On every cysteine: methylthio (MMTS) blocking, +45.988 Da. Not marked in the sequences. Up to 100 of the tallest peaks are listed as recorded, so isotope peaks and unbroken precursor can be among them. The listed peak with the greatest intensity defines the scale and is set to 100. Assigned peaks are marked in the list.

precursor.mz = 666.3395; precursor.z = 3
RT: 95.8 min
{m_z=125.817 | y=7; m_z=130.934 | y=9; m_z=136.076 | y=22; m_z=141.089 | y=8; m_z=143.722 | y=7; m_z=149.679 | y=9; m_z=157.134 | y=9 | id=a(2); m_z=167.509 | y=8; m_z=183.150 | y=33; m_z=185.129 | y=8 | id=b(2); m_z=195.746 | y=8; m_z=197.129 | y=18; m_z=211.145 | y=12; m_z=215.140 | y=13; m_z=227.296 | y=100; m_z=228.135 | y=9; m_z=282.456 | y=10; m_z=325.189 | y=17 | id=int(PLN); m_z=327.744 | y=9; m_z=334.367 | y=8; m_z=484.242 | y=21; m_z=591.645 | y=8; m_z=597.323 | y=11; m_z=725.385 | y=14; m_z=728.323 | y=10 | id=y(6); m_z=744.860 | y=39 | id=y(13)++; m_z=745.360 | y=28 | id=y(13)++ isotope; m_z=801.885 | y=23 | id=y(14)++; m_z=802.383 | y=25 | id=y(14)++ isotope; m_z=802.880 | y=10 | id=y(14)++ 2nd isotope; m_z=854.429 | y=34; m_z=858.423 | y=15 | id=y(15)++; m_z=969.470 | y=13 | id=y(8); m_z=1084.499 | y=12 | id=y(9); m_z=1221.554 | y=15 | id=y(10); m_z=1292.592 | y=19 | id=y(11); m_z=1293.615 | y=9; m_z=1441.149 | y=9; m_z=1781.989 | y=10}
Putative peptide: LAPLNPVAHDQICSGLFR
Conf.: 0.99
PTMs: only the fixed ones
Elemental formula: C88H141N25O24S2
Calculated mass: 1996.0023 Da
Error: -2.8 ppm
Intensity explained: 37%
Bond coverage: 9 of 17
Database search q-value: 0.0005

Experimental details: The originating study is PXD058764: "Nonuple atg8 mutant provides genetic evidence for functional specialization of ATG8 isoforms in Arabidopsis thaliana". Organism(s): Arabidopsis thaliana. Sample details: strain: Col-0; material: seedlings, 7-day-old; extract: streptavidin pull-down of biotinylated proteins, on-bead trypsin digest. The digesting enzyme was trypsin. Spectra were acquired by HCD fragmentation; the instrument was Orbitrap Exploris 480.